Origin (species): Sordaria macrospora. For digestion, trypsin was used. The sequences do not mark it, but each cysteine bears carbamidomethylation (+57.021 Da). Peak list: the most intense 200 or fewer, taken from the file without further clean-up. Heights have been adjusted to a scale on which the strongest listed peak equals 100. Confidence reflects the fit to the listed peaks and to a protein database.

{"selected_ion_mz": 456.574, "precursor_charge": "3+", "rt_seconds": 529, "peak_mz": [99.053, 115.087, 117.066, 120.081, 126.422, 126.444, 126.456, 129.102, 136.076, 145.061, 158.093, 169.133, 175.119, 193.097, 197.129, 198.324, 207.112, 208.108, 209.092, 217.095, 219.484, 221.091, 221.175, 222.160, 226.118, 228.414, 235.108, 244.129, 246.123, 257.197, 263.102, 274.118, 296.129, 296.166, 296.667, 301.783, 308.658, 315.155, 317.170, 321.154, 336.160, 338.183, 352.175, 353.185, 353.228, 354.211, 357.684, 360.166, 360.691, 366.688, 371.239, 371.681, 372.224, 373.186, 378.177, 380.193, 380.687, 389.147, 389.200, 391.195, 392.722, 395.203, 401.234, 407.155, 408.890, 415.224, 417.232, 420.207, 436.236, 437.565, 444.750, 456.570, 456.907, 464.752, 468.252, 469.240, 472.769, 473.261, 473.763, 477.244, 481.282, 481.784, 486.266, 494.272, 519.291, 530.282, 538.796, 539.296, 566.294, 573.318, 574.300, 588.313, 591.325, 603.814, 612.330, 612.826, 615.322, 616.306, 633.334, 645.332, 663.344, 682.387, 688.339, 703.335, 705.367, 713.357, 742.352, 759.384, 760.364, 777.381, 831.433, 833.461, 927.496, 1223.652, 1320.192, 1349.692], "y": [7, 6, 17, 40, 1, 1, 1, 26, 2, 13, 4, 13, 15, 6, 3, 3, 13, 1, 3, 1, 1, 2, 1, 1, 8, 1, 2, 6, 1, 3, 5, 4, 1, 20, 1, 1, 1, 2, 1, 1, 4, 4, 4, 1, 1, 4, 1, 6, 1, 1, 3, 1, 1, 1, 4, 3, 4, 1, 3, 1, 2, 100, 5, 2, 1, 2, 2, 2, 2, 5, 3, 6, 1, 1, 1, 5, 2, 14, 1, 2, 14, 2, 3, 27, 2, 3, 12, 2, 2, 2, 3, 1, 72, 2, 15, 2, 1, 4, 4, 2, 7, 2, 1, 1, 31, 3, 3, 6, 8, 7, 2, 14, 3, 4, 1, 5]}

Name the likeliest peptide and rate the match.
GSFDKKNPVGYR
Posterior probability: 99%

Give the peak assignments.
117.07 [a2], 120.08 [imm F], 136.08 [imm Y], 145.06 [b2], 158.09 [y1-NH3], 169.13 [int. PV-CO], 175.12 [y1], 193.10 [int. GY-CO], 197.13 [int. PV], 207.11 [int. SF-CO], 217.10 [int. SF-H2O], 221.09 [int. GY], 235.11 [int. SF], 244.13 [int. DK], 257.20 [int. KK], 263.10 [int. FD], 274.12 [b3-H2O], 296.17 [y5++], 296.67 [y5++ 13C], 321.15 [y2-NH3], 338.18 [y2], 353.19 [y6++], 371.24 [int. KKN], 372.22 [int. DKK], 378.18 [y3-NH3], 380.19 [b7-H2O++], 380.69 [b7-NH3++], 389.15 [b4-H2O], 389.20 [b7++], 391.20 [int. FDK], 395.20 [y3], 407.16 [b4], 417.23 [y7++], 437.57 [y11+++], 456.57 [precursor+++], 456.91 [precursor+++ 13C], 472.77 [y8-NH3++], 477.24 [y4-NH3], 481.28 [y8++], 481.78 [y8++ 13C], 486.27 [int. DKKN], 494.27 [y4], 519.29 [int. FDKK], 530.28 [y9-NH3++], 538.80 [y9++], 539.30 [y9++ 13C], 574.30 [y5-NH3], 591.33 [y5], 603.81 [y10-NH3++], 612.33 [y10++], 612.83 [y10++ 13C], 645.33 [b6-H2O], 663.34 [b6], 688.34 [y6-NH3], 705.37 [y6], 759.38 [b7-H2O], 760.36 [b7-NH3], 777.38 [b7], 833.46 [y7], 1223.65 [y10]